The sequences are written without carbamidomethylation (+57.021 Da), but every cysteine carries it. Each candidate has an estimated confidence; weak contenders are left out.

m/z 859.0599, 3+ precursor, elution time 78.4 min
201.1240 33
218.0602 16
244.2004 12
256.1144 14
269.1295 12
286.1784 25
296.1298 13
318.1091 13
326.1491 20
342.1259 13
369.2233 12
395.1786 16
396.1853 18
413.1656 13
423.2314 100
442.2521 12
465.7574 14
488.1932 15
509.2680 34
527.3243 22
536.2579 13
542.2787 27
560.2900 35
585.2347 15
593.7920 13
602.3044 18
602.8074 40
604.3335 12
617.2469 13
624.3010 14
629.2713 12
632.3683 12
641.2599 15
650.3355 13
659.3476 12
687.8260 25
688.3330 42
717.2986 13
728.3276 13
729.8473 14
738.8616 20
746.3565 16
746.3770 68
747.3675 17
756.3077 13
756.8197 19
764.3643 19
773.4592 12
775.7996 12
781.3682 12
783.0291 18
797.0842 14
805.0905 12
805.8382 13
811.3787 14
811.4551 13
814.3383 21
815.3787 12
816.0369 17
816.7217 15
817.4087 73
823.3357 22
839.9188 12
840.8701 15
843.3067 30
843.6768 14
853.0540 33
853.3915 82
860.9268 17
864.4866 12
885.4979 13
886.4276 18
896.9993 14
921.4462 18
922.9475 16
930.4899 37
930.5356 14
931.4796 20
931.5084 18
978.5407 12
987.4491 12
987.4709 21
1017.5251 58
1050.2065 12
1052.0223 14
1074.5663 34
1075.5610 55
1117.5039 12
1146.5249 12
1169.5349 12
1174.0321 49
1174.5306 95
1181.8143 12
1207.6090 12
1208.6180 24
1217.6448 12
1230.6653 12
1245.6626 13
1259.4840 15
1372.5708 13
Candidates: {"EVGGMEMAHEGMIWSLAWHPLGH": "good, 90%"}
Modified residues: none
Calculated monoisotopic mass: 2574.1606 Da
Precursor error: -1.1 ppm
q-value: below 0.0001
Protein match: pre-mRNA 3' end processing protein WDR33 (WDR33, Q9C0J8)
Residues: 366-388
Measured neutral mass: 2574.158 Da
Peptide ends: one end was not made by the enzyme
Residues the ladder does not order: E1-V2, G3-M7, A8-M12, P20-H23
Fragment ions: [(423.23, "y4"), (560.29, "y5"), (746.38, "y6"), (817.41, "y7"), (930.49, "y8"), (465.76, "y8²⁺"), (1017.53, "y9"), (509.27, "y9²⁺"), (602.30, "y10²⁺"), (921.45, "y16²⁺"), (1174.03, "y21²⁺"), (1259.48, "b12"), (1372.57, "b13"), (823.34, "b15²⁺"), (585.23, "b6-H2O"), (814.34, "b15-H2O²⁺"), (201.12, "a2"), (853.05, "precursor-H2O³⁺"), (853.39, "precursor-NH3³⁺"), (318.11, "int. GME"), (395.18, "int. AWH"), (1174.53, "y21²⁺+i")]

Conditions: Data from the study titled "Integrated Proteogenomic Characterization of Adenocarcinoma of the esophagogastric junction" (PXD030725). Species of origin: Homo sapiens. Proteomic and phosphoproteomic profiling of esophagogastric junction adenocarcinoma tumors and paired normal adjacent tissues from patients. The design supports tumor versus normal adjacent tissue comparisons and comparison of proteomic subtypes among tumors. Recorded for this sample: material: esophagogastric junction tissue. The protease here was trypsin. Spectra from autoflex.